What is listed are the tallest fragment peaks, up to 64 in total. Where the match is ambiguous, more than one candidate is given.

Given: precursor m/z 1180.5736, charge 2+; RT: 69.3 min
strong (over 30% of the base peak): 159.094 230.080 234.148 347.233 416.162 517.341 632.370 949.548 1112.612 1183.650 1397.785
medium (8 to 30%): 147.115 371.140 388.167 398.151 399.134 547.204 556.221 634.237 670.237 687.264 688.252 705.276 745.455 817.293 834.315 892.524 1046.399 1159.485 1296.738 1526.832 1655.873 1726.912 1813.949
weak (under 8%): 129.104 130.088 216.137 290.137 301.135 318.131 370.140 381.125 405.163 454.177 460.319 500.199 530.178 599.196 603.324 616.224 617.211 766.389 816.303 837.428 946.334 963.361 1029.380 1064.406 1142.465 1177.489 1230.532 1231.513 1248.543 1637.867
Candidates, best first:
1. DNWMSAEETLAYGFIDGILSK: 0.99
Theoretical neutral mass: 2359.1042 Da | Neutral mass: 2359.133 Da | Stretches of unproven order: D1-N2
Ions assigned: {"b(3)": 416.162, "immonium W": 159.094, "y(9)": 949.548, "y(11)": 1183.650, "y(10)": 1112.612, "y(5)": 517.341, "y(3)": 347.233, "b(2)": 230.080, "y(6)": 632.370, "y(2)": 234.148, "y(13)": 1397.785, "y(12)": 1296.738, "y(14)": 1526.832, "y(7)": 745.455, "y(15)": 1655.873, "a(3)": 388.167, "y(17)": 1813.949, "b(4)": 547.204, "y(8)": 892.524, "b(5)": 634.237, "b(6)-H2O": 687.264, "b(7)-NH3": 817.293, "y(1)": 147.115, "b(9)-H2O": 1046.399, "b(6)-NH3": 688.252, "y(16)": 1726.912, "b(7)": 834.315, "b(3)-NH3": 399.134, "b(6)": 705.276, "b(10)-H2O": 1159.485, "b(3)-H2O": 398.151, "y(1)-H2O": 129.104, "b(4)-NH3": 530.178, "b(5)-NH3": 617.211, "b(5)-H2O": 616.224, "b(9)": 1064.406, "b(11)": 1248.543, "b(8)": 963.361, "int. NW": 301.135, "y(4)": 460.319, "b(11)-NH3": 1231.513, "b(8)-NH3": 946.334, "b(7)-H2O": 816.303, "y(2)-H2O": 216.137, "int. WMS": 405.163, "b(11)-H2O": 1230.532, "int. WM": 318.131, "y(1)-NH3": 130.088, "b(10)": 1177.489, "int. WM-CO": 290.137, "y(15)-H2O": 1637.867}

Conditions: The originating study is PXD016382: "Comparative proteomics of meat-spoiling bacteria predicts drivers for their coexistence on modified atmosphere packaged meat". Digestion was done with trypsin. Measured on Q Exactive HF-X (HCD).